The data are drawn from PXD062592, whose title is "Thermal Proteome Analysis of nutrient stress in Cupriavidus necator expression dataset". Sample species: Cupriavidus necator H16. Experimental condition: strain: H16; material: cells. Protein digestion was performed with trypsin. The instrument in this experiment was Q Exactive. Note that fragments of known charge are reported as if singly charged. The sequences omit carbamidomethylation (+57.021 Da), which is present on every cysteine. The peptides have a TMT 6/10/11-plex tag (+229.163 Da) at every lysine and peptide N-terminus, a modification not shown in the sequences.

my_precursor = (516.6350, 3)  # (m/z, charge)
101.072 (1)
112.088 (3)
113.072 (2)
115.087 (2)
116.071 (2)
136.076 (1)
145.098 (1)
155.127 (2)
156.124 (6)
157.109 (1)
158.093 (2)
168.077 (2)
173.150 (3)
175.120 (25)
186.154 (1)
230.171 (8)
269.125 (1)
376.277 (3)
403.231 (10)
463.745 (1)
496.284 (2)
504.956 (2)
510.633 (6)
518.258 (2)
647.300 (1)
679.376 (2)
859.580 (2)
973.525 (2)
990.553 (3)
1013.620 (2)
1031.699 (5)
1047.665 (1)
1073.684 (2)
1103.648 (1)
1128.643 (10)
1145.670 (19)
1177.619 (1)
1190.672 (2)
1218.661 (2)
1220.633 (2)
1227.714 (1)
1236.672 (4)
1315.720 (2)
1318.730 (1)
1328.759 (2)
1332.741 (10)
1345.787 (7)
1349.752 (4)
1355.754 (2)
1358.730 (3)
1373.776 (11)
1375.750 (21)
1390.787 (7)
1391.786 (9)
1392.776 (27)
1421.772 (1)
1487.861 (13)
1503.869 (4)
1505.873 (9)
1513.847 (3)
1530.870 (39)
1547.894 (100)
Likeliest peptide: GTKREDVER
P(correct): 0.99
PTMs: only the fixed ones
Elemental formula: C59[13C]8H116N18[15N]2O21
Calculated mass: 1546.8833 Da
Precursor mass error: -0.1 ppm
Intensity explained: 49%
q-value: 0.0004
Precursor neutral mass: 1546.883 Da
Order not fixed by the main ion series: G1-R4, V7-E8
Interpreted peaks: 175.120 -> y1 | 403.231 -> y3 | 518.258 -> y4 | 647.300 -> y5 | 1145.670 -> b6 | 1373.776 -> b8 | 157.109 -> y1-H2O | 158.093 -> y1-NH3 | 1013.620 -> b5-NH3 | 1128.643 -> b6-NH3 | 1227.714 -> b7-NH3 | 1345.787 -> a8 | 510.633 -> parent-H2O+++ | 1547.894 -> parent | 112.088 -> imm(R-NH3) | 230.171 -> tag ion